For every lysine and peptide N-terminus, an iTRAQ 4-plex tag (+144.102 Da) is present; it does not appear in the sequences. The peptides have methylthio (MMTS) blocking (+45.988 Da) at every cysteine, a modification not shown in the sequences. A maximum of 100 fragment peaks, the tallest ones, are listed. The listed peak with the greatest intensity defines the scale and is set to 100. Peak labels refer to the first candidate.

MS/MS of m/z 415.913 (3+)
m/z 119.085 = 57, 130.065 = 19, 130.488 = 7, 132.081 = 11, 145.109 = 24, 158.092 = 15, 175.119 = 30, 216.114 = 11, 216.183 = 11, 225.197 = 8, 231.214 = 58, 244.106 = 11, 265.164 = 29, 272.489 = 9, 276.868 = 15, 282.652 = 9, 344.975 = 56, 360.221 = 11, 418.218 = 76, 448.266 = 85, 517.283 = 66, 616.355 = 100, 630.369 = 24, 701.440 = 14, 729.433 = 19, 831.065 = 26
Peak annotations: 145.109 is cleaved tag | 158.092 is y1-NH3 | 175.119 is y1 | 216.114 is int. GW-CO | 216.183 is a1 | 244.106 is int. GW | 418.218 is y3 | 448.266 is b3 | 517.283 is y4 | 616.355 is b5 | 630.369 is y5 | 701.440 is a6 | 729.433 is b6
Ranked matches:
1. VFGPALVGWR (99%)
PTMs: only the fixed ones
Chemical formula: C58[13C]3H92N15[15N]O12
Monoisotopic mass: 1244.7152 Da
Intensity explained: 60%
Bond coverage: 5 of 9
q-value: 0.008
Precursor neutral mass: 1244.717 Da
Residues the ladder does not order: V1-G3, P4-A5, G8-W9

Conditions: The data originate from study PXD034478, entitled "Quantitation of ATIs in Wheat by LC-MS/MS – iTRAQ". Organisms in this study: Triticum aestivum and Triticum turgidum subsp. durum. Sample details: material: wholemeal flour (grain); extract: total extractable protein (50% 1-propanol, Tris-HCl, DTT), tryptic peptides; itraq mix: control cultivar (114, 116) and ATI-silenced line (115, 117). For digestion, trypsin was used. The instrument in this experiment was Q Exactive HF.